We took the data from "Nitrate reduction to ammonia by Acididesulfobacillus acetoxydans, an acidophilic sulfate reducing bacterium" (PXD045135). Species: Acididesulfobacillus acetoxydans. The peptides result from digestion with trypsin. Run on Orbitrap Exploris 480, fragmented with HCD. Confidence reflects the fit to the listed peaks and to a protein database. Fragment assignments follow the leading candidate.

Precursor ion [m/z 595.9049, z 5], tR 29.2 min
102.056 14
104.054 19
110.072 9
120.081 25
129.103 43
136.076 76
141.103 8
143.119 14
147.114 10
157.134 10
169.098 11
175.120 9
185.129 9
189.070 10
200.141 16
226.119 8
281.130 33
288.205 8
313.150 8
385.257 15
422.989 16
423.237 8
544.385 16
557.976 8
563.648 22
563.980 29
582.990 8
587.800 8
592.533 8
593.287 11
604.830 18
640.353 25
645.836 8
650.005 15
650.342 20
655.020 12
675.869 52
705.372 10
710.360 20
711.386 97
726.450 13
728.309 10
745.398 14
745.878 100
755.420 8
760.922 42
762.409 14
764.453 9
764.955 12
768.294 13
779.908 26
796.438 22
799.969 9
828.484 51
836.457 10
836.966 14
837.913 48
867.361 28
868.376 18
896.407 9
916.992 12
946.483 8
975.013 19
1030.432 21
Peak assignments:
102.056: imm E
104.054: imm M
110.072: imm H
136.076: imm Y
175.120: y1+
189.070: b2+
226.119: int GPA
313.150: int SGPA
563.648: y17+++
563.980: y17+++ M+1
604.830: y11++
640.353: y12++
675.869: y13++
711.386: y14++
760.922: y15++
768.294: b7+
796.438: y16++
836.457: y17-NH3++
836.966: y17-NH3++ M+1
867.361: b8+
916.992: y19++
1030.432: b9+
Peptide call: MGHPESEVYLSGPAVAAASAVRGEISHPR
Match confidence: 0.90
Runners-up: none in contention
Error: +5.4 ppm | Bonds covered: 13 of 28 | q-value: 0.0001 | Protein: 3-isopropylmalate dehydratase large subunit (leuC, A0A8S0XXE3) | Organism: Acididesulfobacillus acetoxydans | Measured neutral mass: 2974.488 Da